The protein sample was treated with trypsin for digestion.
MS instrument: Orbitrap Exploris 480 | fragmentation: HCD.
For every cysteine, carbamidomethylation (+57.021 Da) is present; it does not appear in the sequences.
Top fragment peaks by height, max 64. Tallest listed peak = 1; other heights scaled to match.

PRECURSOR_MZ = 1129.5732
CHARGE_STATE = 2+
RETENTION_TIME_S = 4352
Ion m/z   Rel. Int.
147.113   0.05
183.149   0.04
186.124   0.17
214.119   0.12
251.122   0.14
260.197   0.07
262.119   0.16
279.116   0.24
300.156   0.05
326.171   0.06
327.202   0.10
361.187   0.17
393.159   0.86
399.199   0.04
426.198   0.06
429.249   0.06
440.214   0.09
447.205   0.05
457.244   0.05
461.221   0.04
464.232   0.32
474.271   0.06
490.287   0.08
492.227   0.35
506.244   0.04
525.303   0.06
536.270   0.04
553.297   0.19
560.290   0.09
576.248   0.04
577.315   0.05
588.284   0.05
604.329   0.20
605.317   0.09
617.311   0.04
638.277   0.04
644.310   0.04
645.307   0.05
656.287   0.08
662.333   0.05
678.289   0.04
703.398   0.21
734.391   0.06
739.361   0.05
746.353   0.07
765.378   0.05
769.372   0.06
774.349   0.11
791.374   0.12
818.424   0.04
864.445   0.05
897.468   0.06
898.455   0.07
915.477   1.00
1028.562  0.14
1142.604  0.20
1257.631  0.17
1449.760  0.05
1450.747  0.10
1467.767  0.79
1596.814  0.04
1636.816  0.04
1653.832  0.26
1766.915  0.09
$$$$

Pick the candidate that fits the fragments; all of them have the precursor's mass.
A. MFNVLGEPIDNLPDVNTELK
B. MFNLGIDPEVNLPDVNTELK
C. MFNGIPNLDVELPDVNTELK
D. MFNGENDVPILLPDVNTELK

The answer is MFNVLGEPIDNLPDVNTELK, option A.

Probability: 99%
Annotated peaks: y1 147.113 | internal NV-CO 186.124 | internal NV 214.119 | a2 251.122 | y2 260.197 | internal FN 262.119 | b2 279.116 | internal LGE 300.156 | internal PID 326.171 | internal NVL 327.202 | internal FNV 361.187 | b3 393.159 | internal PDVN 426.198 | internal PIDN 440.214 | a4 464.232 | internal FNVL 474.271 | y4 490.287 | b4 492.227 | internal PIDNL 553.297 | a5 577.315 | b5-NH3 588.284 | y5 604.329 | b5 605.317 | b6-NH3 645.307 | internal PDVNTE 656.287 | b6 662.333 | y6 703.398 | y13(2+) 734.391 | b7-NH3 774.349 | b7 791.374 | y7 818.424 | y8-H2O 897.468 | y8-NH3 898.455 | y8 915.477 | y9 1028.562 | y10 1142.604 | y11 1257.631 | y13-H2O 1449.760 | y13-NH3 1450.747 | y13 1467.767 | y14 1596.814 | b15-H2O 1636.816 | y15 1653.832 | y16 1766.915